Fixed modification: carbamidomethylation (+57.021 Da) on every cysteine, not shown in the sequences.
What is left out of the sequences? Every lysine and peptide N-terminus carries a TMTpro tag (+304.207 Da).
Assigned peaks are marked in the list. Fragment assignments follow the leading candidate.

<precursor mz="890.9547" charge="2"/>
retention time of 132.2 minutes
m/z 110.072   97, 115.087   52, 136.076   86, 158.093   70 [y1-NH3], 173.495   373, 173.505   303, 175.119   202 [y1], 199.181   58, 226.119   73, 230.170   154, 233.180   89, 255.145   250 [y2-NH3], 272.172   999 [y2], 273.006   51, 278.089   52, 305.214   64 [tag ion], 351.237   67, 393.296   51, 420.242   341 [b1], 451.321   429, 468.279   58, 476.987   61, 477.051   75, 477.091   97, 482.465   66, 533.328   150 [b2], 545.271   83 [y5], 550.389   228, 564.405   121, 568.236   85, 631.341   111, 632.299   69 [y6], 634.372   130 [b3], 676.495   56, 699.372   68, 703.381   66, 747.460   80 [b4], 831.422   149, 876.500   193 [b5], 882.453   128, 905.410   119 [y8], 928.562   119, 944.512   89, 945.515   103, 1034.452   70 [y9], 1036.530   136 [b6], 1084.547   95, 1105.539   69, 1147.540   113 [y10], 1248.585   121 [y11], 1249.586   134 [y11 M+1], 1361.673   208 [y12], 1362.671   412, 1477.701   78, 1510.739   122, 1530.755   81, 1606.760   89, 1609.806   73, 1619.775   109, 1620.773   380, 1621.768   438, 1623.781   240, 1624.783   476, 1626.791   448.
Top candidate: DITLECISSGEPR (high)
Mods: only the fixed ones; Chemical formula: C68[13C]7H126N18[15N]2O27S; Monoisotopic mass: 1779.8998 Da; Error: -2.8 ppm; Explained intensity: 34%; Backbone bonds with an ion: 10 of 12; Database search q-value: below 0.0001; Protein: Basement membrane-specific heparan sulfate proteoglycan core protein (Hspg2, Q05793); Protein positions: 2451-2463; Taxon: Mus musculus; Measured neutral mass: 1779.895 Da; Residues whose order the peaks leave open: S9-E11

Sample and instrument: Biological source: Mus musculus. Proteolytic enzyme: trypsin. Data were collected with HCD fragmentation on Orbitrap Fusion.